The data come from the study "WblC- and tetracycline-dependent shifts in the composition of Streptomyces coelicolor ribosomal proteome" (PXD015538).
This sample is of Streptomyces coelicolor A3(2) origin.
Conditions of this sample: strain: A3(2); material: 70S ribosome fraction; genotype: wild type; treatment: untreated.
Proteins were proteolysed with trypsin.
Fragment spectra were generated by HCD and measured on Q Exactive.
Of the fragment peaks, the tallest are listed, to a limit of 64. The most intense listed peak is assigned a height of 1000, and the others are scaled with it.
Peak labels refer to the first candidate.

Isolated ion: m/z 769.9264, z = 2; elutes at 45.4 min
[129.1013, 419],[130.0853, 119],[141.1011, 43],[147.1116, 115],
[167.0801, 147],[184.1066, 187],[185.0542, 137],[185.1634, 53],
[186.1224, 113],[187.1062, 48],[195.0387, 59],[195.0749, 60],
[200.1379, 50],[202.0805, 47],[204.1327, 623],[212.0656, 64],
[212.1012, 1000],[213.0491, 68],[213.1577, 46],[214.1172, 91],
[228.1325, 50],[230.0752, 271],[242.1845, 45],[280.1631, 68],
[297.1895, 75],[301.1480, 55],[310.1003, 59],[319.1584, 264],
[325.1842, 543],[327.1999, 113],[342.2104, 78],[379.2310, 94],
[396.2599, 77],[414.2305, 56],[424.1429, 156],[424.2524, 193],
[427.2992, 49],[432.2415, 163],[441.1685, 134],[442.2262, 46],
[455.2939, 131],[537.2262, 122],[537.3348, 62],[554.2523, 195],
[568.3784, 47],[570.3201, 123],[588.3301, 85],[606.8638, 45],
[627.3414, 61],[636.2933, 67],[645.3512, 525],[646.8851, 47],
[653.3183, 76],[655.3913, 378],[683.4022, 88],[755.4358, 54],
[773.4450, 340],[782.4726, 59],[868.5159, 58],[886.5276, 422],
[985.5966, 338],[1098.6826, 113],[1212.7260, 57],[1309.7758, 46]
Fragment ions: y_1 +K (147.1116), y_2 +G (204.1327), y_3 +D (319.1584), y_4 +L (432.2415), y_6 +GV (588.3301), y_7 +G (645.3512), y_8 +K (773.4450), y_9 +I (886.5276), y_10 +V (985.5966), y_11 +L (1098.6826), y_12 +N (1212.7260), y_12^2 (606.8638), y_13 +P (1309.7758), y_13^2 (655.3913), b_2 +DN (230.0752), b_4 +PN (441.1685), b_5 +L (554.2523), b_6 +V (653.3183), y_1-H2O (129.1013), y_1-NH3 (130.0853), y_2-H2O (186.1224), y_2-NH3 (187.1062), y_3-H2O (301.1480), y_4-H2O (414.2305), y_6-H2O (570.3201), y_7-H2O (627.3414), y_8-H2O (755.4358), y_9-H2O (868.5159), b_2-H2O (212.0656), b_2-NH3 (213.0491), b_3-NH3 (310.1003), b_4-NH3 (424.1429), b_5-NH3 (537.2262), b_6-NH3 (636.2933), a_2 (202.0805), int. NP-CO (184.1066), int. LV-CO (185.1634), int. NL-CO (200.1379), int. NP (212.1012), int. LV (213.1577), int. GGV (214.1172), int. NL (228.1325), int. IK (242.1845), int. PNL (325.1842), int. NLV (327.1999), int. KGGV (342.2104), int. PNLV (424.2524), int. PNLVI (537.3348)
ID: DNPNLVIKGGVLDGK (confidence 99%)
Modified residues: none
Error: -5.3 ppm
Intensity explained: 87%
Bond coverage: 12 of 14
Species: Streptomyces coelicolor
Precursor neutral mass: 1537.838 Da